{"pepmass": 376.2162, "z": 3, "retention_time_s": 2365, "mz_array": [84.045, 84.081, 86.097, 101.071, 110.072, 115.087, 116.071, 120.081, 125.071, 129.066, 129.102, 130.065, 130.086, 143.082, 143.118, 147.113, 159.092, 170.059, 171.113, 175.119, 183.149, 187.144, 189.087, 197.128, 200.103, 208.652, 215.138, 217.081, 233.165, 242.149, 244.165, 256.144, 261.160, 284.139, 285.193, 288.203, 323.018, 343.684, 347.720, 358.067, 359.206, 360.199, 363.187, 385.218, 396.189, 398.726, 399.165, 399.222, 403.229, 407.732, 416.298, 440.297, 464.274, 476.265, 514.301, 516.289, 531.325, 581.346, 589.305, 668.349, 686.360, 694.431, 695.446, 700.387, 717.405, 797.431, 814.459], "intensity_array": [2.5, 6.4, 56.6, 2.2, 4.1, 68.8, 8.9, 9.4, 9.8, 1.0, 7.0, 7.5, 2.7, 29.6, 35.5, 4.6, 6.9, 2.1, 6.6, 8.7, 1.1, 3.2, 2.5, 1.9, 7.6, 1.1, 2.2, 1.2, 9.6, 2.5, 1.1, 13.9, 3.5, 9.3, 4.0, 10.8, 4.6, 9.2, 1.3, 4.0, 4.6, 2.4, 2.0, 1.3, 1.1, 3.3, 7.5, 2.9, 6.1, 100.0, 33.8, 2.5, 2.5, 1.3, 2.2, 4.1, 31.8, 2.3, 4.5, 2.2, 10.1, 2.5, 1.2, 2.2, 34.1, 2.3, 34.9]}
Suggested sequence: AAGLPWDLRK [high]
PTMs: none; Chemical formula: C52H83N15O13; Bond coverage: 7 of 9; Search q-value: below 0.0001; Organism: Frankia alni
Identified fragments: Imm-K-17 (84.08), Imm-L/I (86.10), int(AG-28) (101.07), a2 (115.09), b2-18 (125.07), int(AG) (129.07), y1-18 (129.10), y1-17 (130.09), b2 (143.08), int(GL-28) (143.12), y1 (147.11), Imm-W (159.09), int(GL) (171.11), b3 (200.10), y3^2 (208.65), int(AGL) (242.15), int(PW-28) (256.14), int(PW) (284.14), y5^2 (359.21), int(DLR) (385.22), y6-18^2 (398.73), int(PWD) (399.17), y6-17^2 (399.22), y6^2 (407.73), y3 (416.30), y7^2 (464.27), y4-17 (514.30), y4 (531.33), int(PWDLR) (668.35), y5 (717.41), y6-17 (797.43), y6 (814.46)

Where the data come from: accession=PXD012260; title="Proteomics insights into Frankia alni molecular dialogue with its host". Sampled organism(s): Frankia alni ACN14a. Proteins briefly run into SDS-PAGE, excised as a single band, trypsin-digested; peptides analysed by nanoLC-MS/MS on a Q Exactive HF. Sample details: strain: ACN14a. The digestion used trypsin.